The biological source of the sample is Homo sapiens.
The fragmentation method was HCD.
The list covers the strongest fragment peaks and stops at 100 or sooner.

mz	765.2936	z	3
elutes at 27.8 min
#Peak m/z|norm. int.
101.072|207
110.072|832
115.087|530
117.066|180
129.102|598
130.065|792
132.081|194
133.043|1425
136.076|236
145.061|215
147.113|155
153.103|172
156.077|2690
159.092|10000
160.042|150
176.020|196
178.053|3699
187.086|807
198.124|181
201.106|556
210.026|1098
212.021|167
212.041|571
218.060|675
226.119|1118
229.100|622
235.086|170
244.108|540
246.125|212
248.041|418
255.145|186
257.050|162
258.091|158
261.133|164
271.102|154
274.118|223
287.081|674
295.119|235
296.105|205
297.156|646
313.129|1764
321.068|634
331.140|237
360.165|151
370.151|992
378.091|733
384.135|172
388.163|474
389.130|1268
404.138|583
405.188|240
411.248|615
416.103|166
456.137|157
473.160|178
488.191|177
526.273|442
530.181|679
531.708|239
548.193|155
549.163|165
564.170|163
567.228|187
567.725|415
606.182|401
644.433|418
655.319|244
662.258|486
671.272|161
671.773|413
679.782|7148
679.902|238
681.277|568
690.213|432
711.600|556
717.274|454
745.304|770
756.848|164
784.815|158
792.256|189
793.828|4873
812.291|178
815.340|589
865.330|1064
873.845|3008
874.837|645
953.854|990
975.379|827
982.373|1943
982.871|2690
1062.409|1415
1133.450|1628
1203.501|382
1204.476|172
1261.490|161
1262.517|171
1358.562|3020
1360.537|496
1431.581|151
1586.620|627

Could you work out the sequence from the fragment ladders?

Precursor (3+) at m/z 765.2936: neutral mass 2292.859 Da.

y ions read from the C-terminal end; the starting point is water plus a proton (19.018):
y1 156.077: +137.059 = H
y2 255.145: +99.068 = V
y3 411.248: +156.103 = R
y4 526.273: +115.025 = D
y5 655.319: +129.046 = E
y6 815.340: +160.021 = C(+57.02)
y7 975.379: +160.039 = C(+57.02)
y8 1062.409: +87.030 = S
y9 1133.450: +71.041 = A
y10 1261.490: +128.040 = Q
y11 1358.562: +97.072 = P
MH+ minus the last y ion: 935.30 = an unread stretch

Starting from a proton (1.007), the b series reads from the N-terminus:
b2 145.061: +144.054 = a gap consistent with G + S
b3 331.140: +186.079 = W
b4 388.163: +57.023 = G
b5 548.193: +160.030 = C(+57.02)

Given the precursor mass, the b ion at 548.193 and the y ion at 1358.562 break bonds that are 388.12 apart: an unread stretch

So far the sequence reads <gap 144.054>WGC(+57.02)<gap 388.12>PQASC(+57.02)C(+57.02)EDRVH, with masses in place of the unread parts.

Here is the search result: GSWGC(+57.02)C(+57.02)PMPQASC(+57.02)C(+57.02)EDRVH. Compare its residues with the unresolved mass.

144.054 Da is GS, whose residues add up to 144.053.
388.12 Da is C(+57.02)PM, whose residues add up to 388.124.
Total: 2292.859 Da calculated, 2292.859 Da from the precursor.

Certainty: 99%
Peak identities: 101.072 is imm Q | 110.072 is imm H | 117.066 is a2 | 133.043 is imm C(cam) | 145.061 is b2 | 156.077 is y1 | 159.092 is imm W | 198.124 is int(PQ-CO) | 201.106 is int(PM-CO) | 218.060 is int(GC(+57.02)) | 226.119 is int(PQ) | 229.100 is int(PM) | 244.108 is int(WG) | 246.125 is int(SW-CO) | 255.145 is y2 | 258.091 is int(C(+57.02)P) | 274.118 is int(SW) | 297.156 is int(PQA) | 313.129 is b3-H2O | 321.068 is int(C(+57.02)C(+57.02)) | 331.140 is b3 | 360.165 is a4 | 370.151 is b4-H2O | 378.091 is int(GC(+57.02)C(+57.02)) | 388.163 is b4 | 389.130 is int(C(+57.02)PM) | 404.138 is int(WGC(+57.02)) | 411.248 is y3 | 488.191 is y7++ | 526.273 is y4 | 530.181 is b5-H2O | 531.708 is y8++ | 548.193 is b5 | 549.163 is int(C(+57.02)C(+57.02)PM) | 564.170 is int(WGC(+57.02)C(+57.02)) | 567.228 is y9++ | 655.319 is y5 | 671.272 is y11-NH3++ | 679.782 is y11++ | 690.213 is b6-H2O | 717.274 is y17+++ | 745.304 is y12++ | 784.815 is y13-H2O++ | 793.828 is y13++ | 815.340 is y6 | 865.330 is y14-NH3++ | 873.845 is y14++ | 953.854 is y15++ | 975.379 is y7 | 982.373 is y16++ | 982.871 is y16++ 13C | 1062.409 is y8 | 1133.450 is y9 | 1261.490 is y10 | 1358.562 is y11